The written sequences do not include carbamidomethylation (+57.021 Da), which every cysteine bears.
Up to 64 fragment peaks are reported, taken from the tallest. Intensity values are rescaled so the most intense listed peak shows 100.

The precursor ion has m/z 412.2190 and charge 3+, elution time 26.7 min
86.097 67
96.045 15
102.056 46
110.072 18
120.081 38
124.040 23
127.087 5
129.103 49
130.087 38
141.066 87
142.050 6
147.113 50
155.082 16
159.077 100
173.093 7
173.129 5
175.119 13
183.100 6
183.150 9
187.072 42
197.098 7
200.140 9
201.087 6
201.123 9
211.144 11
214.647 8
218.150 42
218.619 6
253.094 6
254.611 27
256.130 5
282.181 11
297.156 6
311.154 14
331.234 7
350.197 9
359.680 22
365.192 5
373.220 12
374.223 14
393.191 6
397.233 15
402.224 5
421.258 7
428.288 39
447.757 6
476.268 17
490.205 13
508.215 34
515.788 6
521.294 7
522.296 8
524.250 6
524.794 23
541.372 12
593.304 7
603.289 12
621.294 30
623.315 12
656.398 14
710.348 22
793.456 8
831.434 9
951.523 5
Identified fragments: 147.113 is y1, 218.150 is y2, 331.234 is y3, 428.288 is y4, 214.647 is y4^2, 541.372 is y5, 656.398 is y6, 793.456 is y7, 397.233 is y7^2, 447.757 is y8^2, 951.523 is y9, 476.268 is y9^2, 524.794 is y10^2, 350.197 is y10^3, 187.072 is b2, 129.103 is y1-H2O, 130.087 is y1-NH3, 200.140 is y2-H2O, 201.123 is y2-NH3, 515.788 is y10-H2O^2, 159.077 is a2, 256.130 is a3, 127.087 is internal PG-CO, 155.082 is internal PG, 183.150 is internal LP-CO, 211.144 is internal LP, 253.094 is internal HD, 282.181 is internal PLA, 393.191 is internal PGTH, 508.215 is internal PGTHD, 86.097 is imm(L/I), 102.056 is imm(E), 110.072 is imm(H)
Candidates:
#1 GEPGTHDLPLAK - 99%
PTMs: none; Calculated mass: 1233.6354 Da; Precursor error: -0.1 ppm; Share of listed intensity explained: 62%; Bond coverage: 10 of 11; Protein's organism: Gibberella zeae

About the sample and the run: Sample species: Fusarium graminearum. Recorded for this sample: extract: stress granule-enriched fraction. Protease: trypsin. The instrument in this experiment was Q Exactive.